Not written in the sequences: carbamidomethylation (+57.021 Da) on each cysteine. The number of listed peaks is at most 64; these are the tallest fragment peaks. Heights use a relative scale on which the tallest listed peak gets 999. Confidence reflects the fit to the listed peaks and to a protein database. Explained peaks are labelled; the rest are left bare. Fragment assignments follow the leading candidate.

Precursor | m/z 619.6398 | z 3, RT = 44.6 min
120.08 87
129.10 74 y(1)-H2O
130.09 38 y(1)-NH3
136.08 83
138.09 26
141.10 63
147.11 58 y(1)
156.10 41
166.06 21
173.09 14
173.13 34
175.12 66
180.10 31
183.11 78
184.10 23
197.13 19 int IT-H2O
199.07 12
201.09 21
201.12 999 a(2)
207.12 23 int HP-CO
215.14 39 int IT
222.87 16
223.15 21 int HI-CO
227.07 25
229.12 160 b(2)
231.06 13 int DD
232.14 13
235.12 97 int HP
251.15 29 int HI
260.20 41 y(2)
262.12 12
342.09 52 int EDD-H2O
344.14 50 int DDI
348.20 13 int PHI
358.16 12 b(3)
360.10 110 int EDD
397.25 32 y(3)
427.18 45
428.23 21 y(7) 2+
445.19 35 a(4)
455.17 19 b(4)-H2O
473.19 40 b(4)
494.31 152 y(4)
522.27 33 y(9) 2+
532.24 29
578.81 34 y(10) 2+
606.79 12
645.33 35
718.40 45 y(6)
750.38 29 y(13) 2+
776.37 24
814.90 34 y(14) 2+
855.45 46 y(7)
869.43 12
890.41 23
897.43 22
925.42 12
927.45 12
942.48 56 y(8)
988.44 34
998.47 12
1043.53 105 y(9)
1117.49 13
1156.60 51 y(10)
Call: DLEDDIITSHSHPHIK (very high)
Formula: C80H125N23O28 | Mass error: -4.8 ppm | Cleavages seen: 12 of 15 | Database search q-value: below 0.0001 | Source protein: Midasin (Mdn1, A2ANY6) | Protein positions: 3271-3286 | Protein's organism: Mus musculus | Measured neutral mass: 1855.898 Da | Stretches of unproven order: D1-L2, D5-I6, S11-H12

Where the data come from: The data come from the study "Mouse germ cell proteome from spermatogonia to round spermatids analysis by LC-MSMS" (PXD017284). Derived from Mus musculus. The sample: material: male germ cells; fraction: fraction 1. The protein sample was treated with trypsin for digestion. These are HCD spectra acquired on Q Exactive HF.